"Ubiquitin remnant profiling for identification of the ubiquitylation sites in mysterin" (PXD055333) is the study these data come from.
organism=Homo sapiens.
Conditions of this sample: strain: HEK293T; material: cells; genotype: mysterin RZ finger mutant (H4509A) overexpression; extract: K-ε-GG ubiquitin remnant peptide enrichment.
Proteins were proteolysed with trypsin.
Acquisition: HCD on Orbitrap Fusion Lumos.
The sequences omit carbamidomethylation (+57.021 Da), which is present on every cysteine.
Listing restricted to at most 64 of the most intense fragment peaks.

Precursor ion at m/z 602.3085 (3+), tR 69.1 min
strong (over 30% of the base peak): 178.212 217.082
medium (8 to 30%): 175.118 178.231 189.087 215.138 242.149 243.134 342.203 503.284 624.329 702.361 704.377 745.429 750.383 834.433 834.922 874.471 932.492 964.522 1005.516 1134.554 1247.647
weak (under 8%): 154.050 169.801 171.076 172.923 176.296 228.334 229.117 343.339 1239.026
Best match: SEVELLEMEK(gg)SQIR
Estimated probability: 0.99
Molecular formula: C75H129N21O28S | Error: +0.0 ppm | Backbone bonds with an ion: 8 of 13 | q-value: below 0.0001 | Protein: MORC family CW-type zinc finger protein 3 (MORC3, Q14149) | Position in protein: 835-848 | Taxon: Homo sapiens | Precursor neutral mass: 1803.904 Da | Residues whose order the peaks leave open: S1-E2, V3-L5, S11-I13
Fragment matches: y1+ 175.118; a2+ 189.087; b2+ 217.082; int(VEL) 342.203; y4+ 503.284; y9++ 624.329; y5+ 745.429; y6+ 874.471; y7+ 1005.516; y8+ 1134.554; y9+ 1247.647